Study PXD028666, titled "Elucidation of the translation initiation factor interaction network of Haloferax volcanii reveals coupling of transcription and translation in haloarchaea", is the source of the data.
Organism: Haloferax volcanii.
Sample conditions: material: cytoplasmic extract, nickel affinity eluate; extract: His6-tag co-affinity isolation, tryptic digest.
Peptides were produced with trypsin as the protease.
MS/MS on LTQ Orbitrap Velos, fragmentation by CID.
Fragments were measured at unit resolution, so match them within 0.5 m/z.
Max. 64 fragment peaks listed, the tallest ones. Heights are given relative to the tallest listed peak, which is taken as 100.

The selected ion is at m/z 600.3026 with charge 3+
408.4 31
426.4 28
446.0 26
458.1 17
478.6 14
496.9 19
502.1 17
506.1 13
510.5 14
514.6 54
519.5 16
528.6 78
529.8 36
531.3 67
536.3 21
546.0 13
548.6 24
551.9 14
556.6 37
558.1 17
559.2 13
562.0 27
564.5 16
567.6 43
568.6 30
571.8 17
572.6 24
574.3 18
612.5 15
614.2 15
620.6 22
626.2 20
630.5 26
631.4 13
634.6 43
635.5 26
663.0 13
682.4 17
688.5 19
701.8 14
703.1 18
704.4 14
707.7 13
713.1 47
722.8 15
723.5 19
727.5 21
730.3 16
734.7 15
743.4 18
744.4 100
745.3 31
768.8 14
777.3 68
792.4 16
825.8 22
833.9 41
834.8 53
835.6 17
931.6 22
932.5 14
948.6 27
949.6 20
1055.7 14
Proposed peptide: KHNELTQGFNVRQNN (prob. 0.99)
Calculated monoisotopic mass: 1797.8870 Da
Intensity explained: 37%
Precursor neutral mass: 1797.886 Da
Residues whose order the peaks leave open: K1-T6, G8-F9
Explained peaks:
408.4 31 n/a
426.4 28 b7^2
446.0 26 n/a
458.1 17 n/a
478.6 14 n/a
496.9 19 n/a
502.1 17 n/a
506.1 13 n/a
510.5 14 n/a
514.6 54 n/a
519.5 16 n/a
528.6 78 b9^2
529.8 36 n/a
531.3 67 y4
536.3 21 n/a
546.0 13 n/a
548.6 24 n/a
551.9 14 n/a
556.6 37 b14^3
558.1 17 n/a
559.2 13 n/a
562.0 27 n/a
564.5 16 n/a
567.6 43 n/a
568.6 30 n/a
571.8 17 n/a
572.6 24 n/a
574.3 18 n/a
612.5 15 n/a
614.2 15 n/a
620.6 22 n/a
626.2 20 n/a
630.5 26 y5
631.4 13 y5 iso1
634.6 43 n/a
635.5 26 n/a
663.0 13 n/a
682.4 17 n/a
688.5 19 n/a
701.8 14 n/a
703.1 18 n/a
704.4 14 n/a
707.7 13 n/a
713.1 47 b12^2
722.8 15 n/a
723.5 19 b6
727.5 21 n/a
730.3 16 n/a
734.7 15 n/a
743.4 18 n/a
744.4 100 y6
745.3 31 y6 iso1
768.8 14 n/a
777.3 68 b13^2
792.4 16 n/a
825.8 22 n/a
833.9 41 b14^2
834.8 53 n/a
835.6 17 n/a
931.6 22 n/a
932.5 14 n/a
948.6 27 y8
949.6 20 y8 iso1
1055.7 14 b9